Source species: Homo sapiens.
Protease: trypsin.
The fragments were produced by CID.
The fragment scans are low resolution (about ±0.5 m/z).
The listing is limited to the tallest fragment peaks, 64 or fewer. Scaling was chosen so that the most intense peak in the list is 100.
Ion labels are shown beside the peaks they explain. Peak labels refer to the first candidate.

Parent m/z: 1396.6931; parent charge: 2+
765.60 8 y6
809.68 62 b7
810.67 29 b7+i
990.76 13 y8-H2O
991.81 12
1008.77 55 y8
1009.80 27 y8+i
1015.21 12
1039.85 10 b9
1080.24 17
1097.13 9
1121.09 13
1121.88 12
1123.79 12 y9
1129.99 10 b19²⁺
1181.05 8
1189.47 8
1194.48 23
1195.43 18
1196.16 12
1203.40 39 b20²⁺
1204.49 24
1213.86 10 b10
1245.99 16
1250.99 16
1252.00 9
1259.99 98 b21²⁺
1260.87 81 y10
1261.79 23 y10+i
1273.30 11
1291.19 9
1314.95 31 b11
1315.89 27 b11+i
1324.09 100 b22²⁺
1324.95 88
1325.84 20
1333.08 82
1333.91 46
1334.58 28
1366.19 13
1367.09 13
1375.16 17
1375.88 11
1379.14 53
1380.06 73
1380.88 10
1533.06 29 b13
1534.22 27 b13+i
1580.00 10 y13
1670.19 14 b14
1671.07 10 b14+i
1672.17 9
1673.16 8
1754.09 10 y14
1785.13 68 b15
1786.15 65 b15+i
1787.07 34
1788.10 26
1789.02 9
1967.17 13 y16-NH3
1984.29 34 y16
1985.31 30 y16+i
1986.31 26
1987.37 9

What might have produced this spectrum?
1) LVRPEVDVMC(pam)TAFHDNEETFLKK (prob. 85%)
2) anything else (prob. 15%)

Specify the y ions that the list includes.
y6, y8, y9, y10, y13, y14 and y16.

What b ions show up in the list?
b7, b9, b10, b11, b13, b14, b15, b19, b20, b21 and b22.

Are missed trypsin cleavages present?
Count: 1. Location: after K22.

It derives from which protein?
Albumin (ALB, P02768), residues 139 to 161.